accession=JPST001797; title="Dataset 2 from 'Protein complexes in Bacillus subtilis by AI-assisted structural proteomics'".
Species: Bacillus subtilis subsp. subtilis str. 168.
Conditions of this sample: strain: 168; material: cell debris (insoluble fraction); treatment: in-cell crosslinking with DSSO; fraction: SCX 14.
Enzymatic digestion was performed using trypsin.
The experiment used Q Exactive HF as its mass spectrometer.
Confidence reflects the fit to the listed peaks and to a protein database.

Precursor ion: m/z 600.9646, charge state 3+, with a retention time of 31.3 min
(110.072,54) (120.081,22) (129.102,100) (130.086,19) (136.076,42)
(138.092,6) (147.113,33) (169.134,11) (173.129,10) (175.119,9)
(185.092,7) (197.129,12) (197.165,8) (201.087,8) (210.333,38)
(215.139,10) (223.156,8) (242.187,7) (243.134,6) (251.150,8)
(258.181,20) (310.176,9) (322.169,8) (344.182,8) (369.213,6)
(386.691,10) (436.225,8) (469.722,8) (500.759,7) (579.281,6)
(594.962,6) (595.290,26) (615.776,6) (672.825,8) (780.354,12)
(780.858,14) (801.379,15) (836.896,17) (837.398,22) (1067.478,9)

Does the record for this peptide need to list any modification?
Modifications to report: none.

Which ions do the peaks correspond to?
y1-H2O 129.102; imm H 110.072; imm Y 136.076; y1 147.113; precursor-NH3 3+ 595.290; y13 2+ iso1 837.398; imm F 120.081; y1-NH3 130.086; y13 2+ 836.896; y6 801.379; y12 2+ iso1 780.858; y12 2+ 780.354; int. LE-CO 215.139; y2 310.176; y8 1067.478; int. LET 344.182; y7 2+ 469.722; b11 2+ 672.825; b2 242.187; b8 2+ 500.759; precursor-H2O 3+ 594.962; y9 2+ 615.776; int. LE 243.134

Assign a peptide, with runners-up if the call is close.
KLETVYEHSEQFYK
How sure: secure, 99%
Competing matches: none

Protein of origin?
Uncharacterized EAL-domain containing protein YkuI (ykuI, O35014), residues 264 to 277.